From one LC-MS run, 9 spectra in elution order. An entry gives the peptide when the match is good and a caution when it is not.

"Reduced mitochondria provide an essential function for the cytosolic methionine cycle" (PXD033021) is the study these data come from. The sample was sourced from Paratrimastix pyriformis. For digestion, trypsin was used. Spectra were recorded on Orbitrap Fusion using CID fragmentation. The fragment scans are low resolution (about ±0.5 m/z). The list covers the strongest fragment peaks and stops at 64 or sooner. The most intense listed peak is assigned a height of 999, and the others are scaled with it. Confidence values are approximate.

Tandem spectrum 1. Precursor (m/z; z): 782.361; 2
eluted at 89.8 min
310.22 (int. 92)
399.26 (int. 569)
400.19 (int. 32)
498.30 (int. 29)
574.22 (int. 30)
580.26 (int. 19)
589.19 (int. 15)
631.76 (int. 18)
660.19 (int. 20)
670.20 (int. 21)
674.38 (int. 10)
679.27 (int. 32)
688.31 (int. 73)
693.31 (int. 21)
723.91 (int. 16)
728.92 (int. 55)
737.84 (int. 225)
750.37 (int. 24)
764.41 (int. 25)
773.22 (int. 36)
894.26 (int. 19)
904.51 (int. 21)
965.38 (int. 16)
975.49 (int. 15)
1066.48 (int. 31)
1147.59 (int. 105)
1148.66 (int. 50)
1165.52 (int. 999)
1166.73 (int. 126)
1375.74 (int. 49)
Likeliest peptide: NQC[+57.0215]GEASM[+15.9949]ATVPIVA
Conf.: high
Matched peaks: 399.26 [y4]; 498.30 [y5]; 904.51 [y9]; 589.19 [b5]; 660.19 [b6]; 894.26 [b8]; 965.38 [b9]; 1066.48 [b10]; 1165.52 [b11]; 1375.74 [b13]; 1147.59 [b11-H2O]; 773.22 [precursor-H2O²⁺]; 400.19 [y4+i]; 1148.66 [b11-H2O+i]

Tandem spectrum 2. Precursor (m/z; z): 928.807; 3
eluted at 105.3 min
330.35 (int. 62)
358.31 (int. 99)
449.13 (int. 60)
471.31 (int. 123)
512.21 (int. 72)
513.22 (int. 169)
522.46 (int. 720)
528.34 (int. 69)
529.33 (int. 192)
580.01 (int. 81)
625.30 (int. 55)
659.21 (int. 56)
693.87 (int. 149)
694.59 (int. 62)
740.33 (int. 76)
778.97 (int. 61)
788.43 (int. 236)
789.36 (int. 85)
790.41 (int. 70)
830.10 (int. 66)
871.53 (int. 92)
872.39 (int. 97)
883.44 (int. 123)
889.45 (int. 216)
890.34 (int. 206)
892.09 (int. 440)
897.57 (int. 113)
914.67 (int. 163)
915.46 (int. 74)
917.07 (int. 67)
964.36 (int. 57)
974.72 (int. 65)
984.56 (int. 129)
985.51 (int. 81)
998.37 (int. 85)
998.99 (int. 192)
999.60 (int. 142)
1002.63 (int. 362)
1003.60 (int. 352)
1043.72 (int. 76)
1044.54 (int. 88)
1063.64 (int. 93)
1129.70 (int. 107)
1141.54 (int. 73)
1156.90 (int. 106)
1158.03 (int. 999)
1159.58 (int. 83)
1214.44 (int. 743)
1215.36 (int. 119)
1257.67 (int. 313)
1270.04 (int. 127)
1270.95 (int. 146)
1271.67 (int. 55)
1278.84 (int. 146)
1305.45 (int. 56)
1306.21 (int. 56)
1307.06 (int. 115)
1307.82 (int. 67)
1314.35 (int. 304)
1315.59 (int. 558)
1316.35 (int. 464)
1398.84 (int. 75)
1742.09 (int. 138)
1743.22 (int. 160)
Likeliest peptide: [+229.1629]-QLGMETLPGLEVQDEQQ[+0.9840]ETRPR
Conf.: low
Close rivals: [+229.1629]-QLGMETLPGLEVQDEQ[+0.9840]QETRPR - very low; [+229.1629]-QLGMETLPGLEVQ[+0.9840]DEQQETRPR - very low
The peaks do not settle the modification site.
Matched peaks under the best match: 529.33 [y4]; 1044.54 [y8]; 1159.58 [y9]; 693.87 [y11²⁺]; 892.09 [y15²⁺]; 998.99 [y17²⁺]; 1063.64 [y18²⁺]; 1158.03 [y20²⁺]; 1214.44 [y21²⁺]; 358.31 [b1]; 471.31 [b2]; 528.34 [b3]; 788.43 [b5]; 889.45 [b6]; 1002.63 [b7]; 1398.84 [b11]; 1141.54 [y9-H2O]; 872.39 [b6-NH3]; 984.56 [b7-H2O]; 740.33 [b12-H2O²⁺]; 789.36 [b5+i]

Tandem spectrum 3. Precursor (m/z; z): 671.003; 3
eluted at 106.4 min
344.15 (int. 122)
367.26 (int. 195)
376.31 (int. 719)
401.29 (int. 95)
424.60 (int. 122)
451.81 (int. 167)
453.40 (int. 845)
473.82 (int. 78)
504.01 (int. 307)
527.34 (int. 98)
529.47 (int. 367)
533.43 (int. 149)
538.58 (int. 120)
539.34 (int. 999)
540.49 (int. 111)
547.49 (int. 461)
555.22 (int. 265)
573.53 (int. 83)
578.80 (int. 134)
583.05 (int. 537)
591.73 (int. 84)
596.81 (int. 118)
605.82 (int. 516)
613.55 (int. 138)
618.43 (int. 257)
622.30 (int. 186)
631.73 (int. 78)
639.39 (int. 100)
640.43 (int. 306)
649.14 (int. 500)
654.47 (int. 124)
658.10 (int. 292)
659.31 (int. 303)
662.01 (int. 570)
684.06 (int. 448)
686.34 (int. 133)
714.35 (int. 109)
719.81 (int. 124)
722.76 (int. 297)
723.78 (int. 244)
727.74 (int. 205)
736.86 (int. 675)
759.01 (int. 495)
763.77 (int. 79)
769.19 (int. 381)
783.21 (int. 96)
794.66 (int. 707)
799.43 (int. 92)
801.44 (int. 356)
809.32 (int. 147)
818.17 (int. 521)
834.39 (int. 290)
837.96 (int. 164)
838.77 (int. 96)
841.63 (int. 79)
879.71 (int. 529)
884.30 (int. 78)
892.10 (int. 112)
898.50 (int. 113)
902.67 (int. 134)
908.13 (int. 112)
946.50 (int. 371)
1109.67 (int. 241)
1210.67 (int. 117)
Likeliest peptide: [+229.1629]-EITDEEYTN[+0.9840]FYK[+229.1629]
Conf.: high
Matched peaks: 376.31 [y1]; 539.34 [y2]; 686.34 [y3]; 801.44 [y4]; 401.29 [y4²⁺]; 902.67 [y5]; 451.81 [y5²⁺]; 533.43 [y6²⁺]; 719.81 [y9²⁺]; 573.53 [b3]; 946.50 [b6]; 473.82 [b6²⁺]; 1109.67 [b7]; 1210.67 [b8]; 605.82 [b8²⁺]; 736.86 [b10²⁺]; 884.30 [y5-H2O]; 799.43 [b5-H2O]; 596.81 [b8-H2O²⁺]; 654.47 [b9-H2O²⁺]; 555.22 [b7²⁺ or b3-H2O]; 540.49 [y2+i]

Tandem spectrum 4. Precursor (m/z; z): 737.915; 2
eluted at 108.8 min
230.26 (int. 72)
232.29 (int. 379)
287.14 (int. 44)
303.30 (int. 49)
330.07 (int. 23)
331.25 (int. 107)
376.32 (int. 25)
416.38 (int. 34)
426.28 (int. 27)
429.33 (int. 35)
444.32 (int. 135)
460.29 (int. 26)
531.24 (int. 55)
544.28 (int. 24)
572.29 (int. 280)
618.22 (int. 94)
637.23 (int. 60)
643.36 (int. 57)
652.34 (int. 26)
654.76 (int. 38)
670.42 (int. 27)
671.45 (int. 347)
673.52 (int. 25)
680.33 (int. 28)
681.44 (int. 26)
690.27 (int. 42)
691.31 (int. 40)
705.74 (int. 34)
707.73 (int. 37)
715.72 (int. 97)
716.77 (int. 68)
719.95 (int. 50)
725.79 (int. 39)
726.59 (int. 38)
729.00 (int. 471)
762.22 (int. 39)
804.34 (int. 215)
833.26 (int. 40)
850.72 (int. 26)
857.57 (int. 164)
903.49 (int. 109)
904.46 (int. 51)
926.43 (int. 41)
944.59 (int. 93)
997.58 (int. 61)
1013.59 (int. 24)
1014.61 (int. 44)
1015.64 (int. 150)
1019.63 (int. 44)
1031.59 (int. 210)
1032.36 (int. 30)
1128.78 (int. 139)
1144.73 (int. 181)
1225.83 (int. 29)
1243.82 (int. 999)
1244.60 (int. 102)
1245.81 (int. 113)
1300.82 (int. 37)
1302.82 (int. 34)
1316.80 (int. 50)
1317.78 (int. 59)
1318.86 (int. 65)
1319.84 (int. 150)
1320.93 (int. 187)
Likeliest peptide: [+229.1629]-TIQVWSAIDGR
Conf.: high
Matched peaks: 232.29 [y2]; 460.29 [y4]; 531.24 [y5]; 618.22 [y6]; 804.34 [y7]; 903.49 [y8]; 1031.59 [y9]; 1144.73 [y10]; 331.25 [b1]; 444.32 [b2]; 572.29 [b3]; 671.45 [b4]; 857.57 [b5]; 944.59 [b6]; 1015.64 [b7]; 1128.78 [b8]; 1243.82 [b9]; 1300.82 [b10]; 1013.59 [y9-H2O]; 1014.61 [y9-NH3]; 426.28 [b2-H2O]; 997.58 [b7-H2O]; 1225.83 [b9-H2O]; 303.30 [a1]; 416.38 [a2]; 729.00 [precursor-H2O²⁺]; 904.46 [y8+i]

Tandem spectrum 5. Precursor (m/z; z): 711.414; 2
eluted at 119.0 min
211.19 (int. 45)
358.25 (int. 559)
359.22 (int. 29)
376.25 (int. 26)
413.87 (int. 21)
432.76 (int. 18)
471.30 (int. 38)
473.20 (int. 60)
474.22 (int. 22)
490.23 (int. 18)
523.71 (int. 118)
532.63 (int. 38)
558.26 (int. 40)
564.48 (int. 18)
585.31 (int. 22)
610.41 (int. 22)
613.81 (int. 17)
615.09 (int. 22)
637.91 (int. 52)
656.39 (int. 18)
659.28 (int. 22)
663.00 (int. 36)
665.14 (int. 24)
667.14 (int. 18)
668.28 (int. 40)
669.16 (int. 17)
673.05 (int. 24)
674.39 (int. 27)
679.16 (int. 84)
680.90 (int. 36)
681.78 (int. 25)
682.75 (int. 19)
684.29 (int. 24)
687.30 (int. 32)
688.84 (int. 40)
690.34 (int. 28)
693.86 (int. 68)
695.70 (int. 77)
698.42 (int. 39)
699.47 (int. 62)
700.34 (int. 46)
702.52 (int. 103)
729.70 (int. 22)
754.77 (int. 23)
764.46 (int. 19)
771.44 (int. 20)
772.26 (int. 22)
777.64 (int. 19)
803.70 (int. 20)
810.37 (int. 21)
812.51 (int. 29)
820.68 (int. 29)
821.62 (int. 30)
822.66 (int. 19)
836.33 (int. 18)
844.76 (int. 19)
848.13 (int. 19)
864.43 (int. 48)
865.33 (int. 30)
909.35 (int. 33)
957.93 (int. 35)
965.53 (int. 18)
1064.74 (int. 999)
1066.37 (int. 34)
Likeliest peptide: [+229.1629]-AAAPQPVSIPIQ[+0.9840]
Conf.: very low
Matched peaks: 358.25 [y3]; 471.30 [y4]; 558.26 [y5]; 668.28 [b5]; 1064.74 [b9]; 702.52 [precursor-H2O²⁺]; 359.22 [y3+i]; 669.16 [b5+i]

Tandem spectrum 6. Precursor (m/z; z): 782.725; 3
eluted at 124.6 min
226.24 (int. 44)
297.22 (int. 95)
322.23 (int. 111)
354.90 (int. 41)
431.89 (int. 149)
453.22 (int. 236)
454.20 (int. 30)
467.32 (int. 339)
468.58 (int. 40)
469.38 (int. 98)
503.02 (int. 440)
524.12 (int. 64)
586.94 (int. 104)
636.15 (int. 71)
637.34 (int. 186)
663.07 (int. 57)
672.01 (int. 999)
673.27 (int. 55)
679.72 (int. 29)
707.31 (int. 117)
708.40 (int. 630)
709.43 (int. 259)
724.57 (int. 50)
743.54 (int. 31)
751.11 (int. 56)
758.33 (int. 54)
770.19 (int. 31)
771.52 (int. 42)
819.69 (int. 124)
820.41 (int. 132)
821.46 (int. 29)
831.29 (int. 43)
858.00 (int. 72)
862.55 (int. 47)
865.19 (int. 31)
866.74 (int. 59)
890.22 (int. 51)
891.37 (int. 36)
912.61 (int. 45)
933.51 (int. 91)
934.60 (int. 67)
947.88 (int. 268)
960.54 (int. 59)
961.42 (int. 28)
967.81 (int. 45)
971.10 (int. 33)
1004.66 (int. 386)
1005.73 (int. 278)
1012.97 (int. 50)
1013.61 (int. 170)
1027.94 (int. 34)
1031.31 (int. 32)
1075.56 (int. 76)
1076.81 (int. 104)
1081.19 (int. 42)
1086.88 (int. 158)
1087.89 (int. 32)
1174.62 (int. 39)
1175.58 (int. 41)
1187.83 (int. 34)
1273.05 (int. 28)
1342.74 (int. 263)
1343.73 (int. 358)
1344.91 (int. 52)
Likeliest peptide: [+229.1629]-PAAPAAPGAAPAVDEC[+57.0215]FAMFR
Conf.: high
Matched peaks: 322.23 [y2]; 453.22 [y3]; 831.29 [y6]; 960.54 [y7]; 1075.56 [y8]; 1174.62 [y9]; 1342.74 [y11]; 672.01 [y11²⁺]; 707.31 [y12²⁺]; 771.52 [y14²⁺]; 819.69 [y15²⁺]; 469.38 [b3]; 637.34 [b5]; 708.40 [b6]; 862.55 [b8]; 431.89 [b8²⁺]; 933.51 [b9]; 467.32 [b9²⁺]; 1004.66 [b10]; 503.02 [b10²⁺]; 586.94 [b12²⁺]; 947.88 [b18²⁺]; 1012.97 [b19²⁺]; 1086.88 [b20²⁺]; 454.20 [y3+i]; 709.43 [b6+i]; 934.60 [b9+i]; 961.42 [y7+i]; 1005.73 [b10+i]

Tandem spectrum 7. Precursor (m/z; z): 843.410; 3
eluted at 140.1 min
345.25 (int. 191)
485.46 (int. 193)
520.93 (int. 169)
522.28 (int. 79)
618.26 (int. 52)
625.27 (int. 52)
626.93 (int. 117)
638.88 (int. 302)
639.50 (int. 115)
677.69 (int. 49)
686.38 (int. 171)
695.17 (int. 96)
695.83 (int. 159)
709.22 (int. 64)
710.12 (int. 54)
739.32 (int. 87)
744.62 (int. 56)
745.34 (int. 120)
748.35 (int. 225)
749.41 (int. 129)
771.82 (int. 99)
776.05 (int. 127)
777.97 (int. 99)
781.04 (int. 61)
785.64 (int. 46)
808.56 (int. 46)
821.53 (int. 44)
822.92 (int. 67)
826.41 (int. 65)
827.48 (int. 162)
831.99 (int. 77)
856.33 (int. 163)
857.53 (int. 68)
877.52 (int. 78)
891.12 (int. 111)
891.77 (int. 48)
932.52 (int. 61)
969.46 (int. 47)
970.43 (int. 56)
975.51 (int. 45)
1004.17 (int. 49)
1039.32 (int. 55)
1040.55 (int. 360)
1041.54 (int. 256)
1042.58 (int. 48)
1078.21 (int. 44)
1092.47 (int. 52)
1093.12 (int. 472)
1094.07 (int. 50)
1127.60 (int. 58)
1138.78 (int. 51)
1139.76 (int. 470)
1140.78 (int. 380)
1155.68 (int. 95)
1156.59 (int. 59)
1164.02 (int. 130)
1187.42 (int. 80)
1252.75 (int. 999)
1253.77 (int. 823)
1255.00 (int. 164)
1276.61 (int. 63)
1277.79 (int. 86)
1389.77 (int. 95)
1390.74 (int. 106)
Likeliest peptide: [+229.1629]-N[+0.9840]FGC[+57.0215]FLAVHPDYEPEFVTR
Conf.: high
Matched peaks: 522.28 [y4]; 748.35 [y6]; 877.52 [y7]; 1155.68 [y9]; 1252.75 [y10]; 626.93 [y10²⁺]; 1389.77 [y11]; 695.17 [y11²⁺]; 1092.47 [y18²⁺]; 345.25 [b1]; 709.22 [b4]; 856.33 [b5]; 969.46 [b6]; 485.46 [b6²⁺]; 1139.76 [b8]; 1276.61 [b9]; 638.88 [b9²⁺]; 826.41 [b12²⁺]; 891.12 [b13²⁺]; 1004.17 [b15²⁺]; 686.38 [y11-H2O²⁺]; 745.34 [y12²⁺ or b11²⁺]; 1040.55 [y8 or b7]; 749.41 [y6+i]; 1140.78 [b8+i]; 1156.59 [y9+i]; 1253.77 [y10+i]

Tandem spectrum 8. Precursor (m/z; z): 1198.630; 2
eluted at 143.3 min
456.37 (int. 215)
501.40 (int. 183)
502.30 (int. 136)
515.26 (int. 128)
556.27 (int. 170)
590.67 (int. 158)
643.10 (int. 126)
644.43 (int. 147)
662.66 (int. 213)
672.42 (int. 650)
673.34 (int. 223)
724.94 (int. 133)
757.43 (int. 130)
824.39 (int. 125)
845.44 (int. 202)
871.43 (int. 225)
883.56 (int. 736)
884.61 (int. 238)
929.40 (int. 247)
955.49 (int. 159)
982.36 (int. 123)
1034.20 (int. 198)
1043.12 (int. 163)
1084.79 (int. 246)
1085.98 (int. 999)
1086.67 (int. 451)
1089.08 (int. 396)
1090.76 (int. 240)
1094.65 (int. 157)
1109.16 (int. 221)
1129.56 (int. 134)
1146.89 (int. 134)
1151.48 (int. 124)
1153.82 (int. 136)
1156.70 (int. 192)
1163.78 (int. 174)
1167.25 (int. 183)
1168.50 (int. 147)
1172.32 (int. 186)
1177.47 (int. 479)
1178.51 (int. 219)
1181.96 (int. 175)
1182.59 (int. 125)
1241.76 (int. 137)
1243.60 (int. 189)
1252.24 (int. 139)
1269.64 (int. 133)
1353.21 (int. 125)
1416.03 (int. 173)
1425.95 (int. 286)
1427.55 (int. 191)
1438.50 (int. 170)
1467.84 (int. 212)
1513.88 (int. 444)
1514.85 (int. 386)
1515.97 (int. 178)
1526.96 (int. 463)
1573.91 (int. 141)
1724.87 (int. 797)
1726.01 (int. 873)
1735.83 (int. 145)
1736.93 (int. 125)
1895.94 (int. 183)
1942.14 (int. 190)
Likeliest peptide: [+229.1629]-LLSEPC[+57.0215]PEC[+57.0215]VVPGLDLAAAR
Conf.: fairly high
Matched peaks: 501.40 [y5]; 883.56 [y9]; 1241.76 [y12]; 1467.84 [y14]; 1724.87 [y16]; 456.37 [b2]; 672.42 [b4]; 929.40 [b6]; 1513.88 [b11]; 1895.94 [b15]; 515.26 [a3]; 644.43 [a4]; 673.34 [b4+i]; 884.61 [y9+i]; 1514.85 [b11+i]; 1726.01 [y16+i]

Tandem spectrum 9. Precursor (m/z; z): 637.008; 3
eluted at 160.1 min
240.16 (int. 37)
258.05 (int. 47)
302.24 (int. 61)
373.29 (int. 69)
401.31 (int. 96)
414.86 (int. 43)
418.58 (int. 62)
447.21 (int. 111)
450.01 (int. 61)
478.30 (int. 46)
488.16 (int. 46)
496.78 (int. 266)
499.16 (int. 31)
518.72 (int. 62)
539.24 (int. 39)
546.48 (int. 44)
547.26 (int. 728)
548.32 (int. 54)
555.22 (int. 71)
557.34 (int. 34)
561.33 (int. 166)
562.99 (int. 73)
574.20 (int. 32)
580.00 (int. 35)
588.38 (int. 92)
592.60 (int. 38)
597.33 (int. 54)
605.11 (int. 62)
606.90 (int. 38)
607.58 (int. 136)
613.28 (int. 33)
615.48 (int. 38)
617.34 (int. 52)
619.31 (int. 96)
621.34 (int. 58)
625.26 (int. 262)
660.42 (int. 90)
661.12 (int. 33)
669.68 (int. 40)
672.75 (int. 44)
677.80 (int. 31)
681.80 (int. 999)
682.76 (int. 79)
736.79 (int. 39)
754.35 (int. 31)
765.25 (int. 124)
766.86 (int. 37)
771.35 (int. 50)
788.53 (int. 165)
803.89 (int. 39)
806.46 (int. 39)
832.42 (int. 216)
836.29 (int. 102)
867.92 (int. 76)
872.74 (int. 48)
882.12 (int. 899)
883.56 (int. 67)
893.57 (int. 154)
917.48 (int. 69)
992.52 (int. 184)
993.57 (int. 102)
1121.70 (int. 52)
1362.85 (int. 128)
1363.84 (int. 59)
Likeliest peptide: [+229.1629]-LYC[+57.0215]VAGVEQLPFGVQ
Conf.: high
Matched peaks: 547.26 [y5]; 660.42 [y6]; 788.53 [y7]; 917.48 [y8]; 765.25 [b4]; 836.29 [b5]; 893.57 [b6]; 447.21 [b6²⁺]; 992.52 [b7]; 496.78 [b7²⁺]; 1121.70 [b8]; 561.33 [b8²⁺]; 625.26 [b9²⁺]; 1362.85 [b10]; 681.80 [b10²⁺]; 803.89 [b12²⁺]; 832.42 [b13²⁺]; 882.12 [b14²⁺]; 478.30 [a2]; 548.32 [y5+i]; 993.57 [b7+i]; 1363.84 [b10+i]